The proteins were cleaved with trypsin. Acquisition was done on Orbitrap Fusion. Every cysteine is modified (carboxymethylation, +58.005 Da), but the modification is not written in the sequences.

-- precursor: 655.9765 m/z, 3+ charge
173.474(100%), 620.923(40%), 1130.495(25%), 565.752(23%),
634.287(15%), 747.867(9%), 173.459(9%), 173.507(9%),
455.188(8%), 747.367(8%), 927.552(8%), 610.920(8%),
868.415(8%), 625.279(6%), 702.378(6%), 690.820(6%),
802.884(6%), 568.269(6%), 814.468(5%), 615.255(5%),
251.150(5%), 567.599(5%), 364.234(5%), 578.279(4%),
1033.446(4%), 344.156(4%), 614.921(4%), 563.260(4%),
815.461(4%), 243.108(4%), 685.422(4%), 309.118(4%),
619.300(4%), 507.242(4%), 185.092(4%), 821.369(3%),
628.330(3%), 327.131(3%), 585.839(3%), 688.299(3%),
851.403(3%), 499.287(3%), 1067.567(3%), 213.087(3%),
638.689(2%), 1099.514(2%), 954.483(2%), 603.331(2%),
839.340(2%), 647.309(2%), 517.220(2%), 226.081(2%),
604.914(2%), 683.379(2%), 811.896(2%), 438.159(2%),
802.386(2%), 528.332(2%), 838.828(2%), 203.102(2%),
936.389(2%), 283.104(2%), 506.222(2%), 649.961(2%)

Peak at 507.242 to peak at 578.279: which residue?
A residue mass of 71.037, that of alanine (A), matches the observed gap of 71.037.

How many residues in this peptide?
It has 19 residues.

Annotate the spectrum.
507.242: y5
578.279: y6 +A
821.369: y9 +GGE
936.389: y10 +D
1033.446: y11 +P
517.220: y11++
1130.495: y12 +P
565.752: y12++
634.287: y13++ +H
690.820: y14++ +L
747.367: y15++ +L
868.415: y17++ +NQ
802.386: b16++
625.279: y13-H2O++
802.884: y16-NH3++
213.087: b2-H2O
327.131: b3-H2O
455.188: b4-H2O
568.269: b5-H2O
203.102: a2
344.156: internal TNQ
364.234: internal LLH
747.867: y15++ isotope

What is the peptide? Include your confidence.
ETNQLLHPPDGGEAGSSEK, probability 99%
Further peaks fit a co-eluting peptide: AADKLEPTQIVK [z=2] - b5 499.287, b6 628.330, y6 685.422, y7 814.468, y8 927.552